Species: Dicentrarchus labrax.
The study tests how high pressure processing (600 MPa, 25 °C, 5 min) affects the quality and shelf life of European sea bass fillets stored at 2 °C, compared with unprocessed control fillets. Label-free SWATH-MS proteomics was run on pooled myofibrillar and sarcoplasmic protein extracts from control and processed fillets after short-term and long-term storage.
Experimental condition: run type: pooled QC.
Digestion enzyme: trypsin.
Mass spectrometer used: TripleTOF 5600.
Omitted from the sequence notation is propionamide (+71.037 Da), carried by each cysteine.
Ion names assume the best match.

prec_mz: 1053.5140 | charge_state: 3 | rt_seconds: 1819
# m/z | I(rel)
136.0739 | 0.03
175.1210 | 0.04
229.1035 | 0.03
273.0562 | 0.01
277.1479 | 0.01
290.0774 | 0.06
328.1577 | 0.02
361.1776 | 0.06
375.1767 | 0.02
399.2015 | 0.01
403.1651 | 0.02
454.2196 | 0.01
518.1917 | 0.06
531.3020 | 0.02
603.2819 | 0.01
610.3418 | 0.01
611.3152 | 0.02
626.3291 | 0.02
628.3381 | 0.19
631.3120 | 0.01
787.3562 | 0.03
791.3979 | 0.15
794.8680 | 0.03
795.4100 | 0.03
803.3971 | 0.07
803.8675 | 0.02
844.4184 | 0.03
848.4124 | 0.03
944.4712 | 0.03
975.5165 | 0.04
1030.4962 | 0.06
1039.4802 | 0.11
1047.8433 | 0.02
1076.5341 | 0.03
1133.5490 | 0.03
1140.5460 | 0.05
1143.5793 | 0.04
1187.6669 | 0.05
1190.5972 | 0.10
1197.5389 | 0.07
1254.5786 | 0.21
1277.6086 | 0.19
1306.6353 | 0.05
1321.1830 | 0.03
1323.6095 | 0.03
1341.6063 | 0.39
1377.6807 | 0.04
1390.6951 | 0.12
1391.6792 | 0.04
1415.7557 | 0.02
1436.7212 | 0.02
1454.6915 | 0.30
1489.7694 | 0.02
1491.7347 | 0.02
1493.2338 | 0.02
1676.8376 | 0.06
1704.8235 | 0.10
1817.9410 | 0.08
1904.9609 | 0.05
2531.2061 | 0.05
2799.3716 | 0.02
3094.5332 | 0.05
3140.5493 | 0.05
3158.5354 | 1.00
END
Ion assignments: 136.0739 is Imm-Y; 175.1210 is y1+; 290.0774 is b2+; 361.1776 is y3+; 375.1767 is a3+; 403.1651 is b3+; 518.1917 is b4+; 610.3418 is y6-H2O+; 611.3152 is y6-NH3+; 628.3381 is y6+; 791.3979 is y7+; 794.8680 is b13-NH3++; 803.3971 is b13++; 844.4184 is b14-NH3++; 944.4712 is b16-NH3++; 1030.4962 is b8+; 1039.4802 is y9+; 1047.8433 is p-NH3+++; 1076.5341 is y10-CH4SO+; 1133.5490 is y11-CH4SO+; 1140.5460 is y10+; 1143.5793 is b9+; 1197.5389 is y11+; 1254.5786 is y12+; 1277.6086 is y13-CH4SO+; 1306.6353 is b10+; 1321.1830 is y24++; 1323.6095 is y13-H2O+; 1341.6063 is y13+; 1377.6807 is b11+; 1390.6951 is b25-H2O++; 1454.6915 is y14+; 1489.7694 is y15-CH4SO+; 1491.7347 is b12+; 1676.8376 is a14+; 1704.8235 is b14+; 1817.9410 is b15+; 1904.9609 is b16+; 2531.2061 is b22+; 3158.5354 is p+
Best match: CDIDIRKDLYANNVLSGGTTM(ox)YPGIADR
Probability: 99%
Other candidates: -
Modifications: oxidation on M21; Chemical formula: C134H216N38O46S2; Monoisotopic mass: 3157.5172 Da; Stretches of unproven order: C1-D2, I5-D8, T20-M21, P23-I25, A26-D27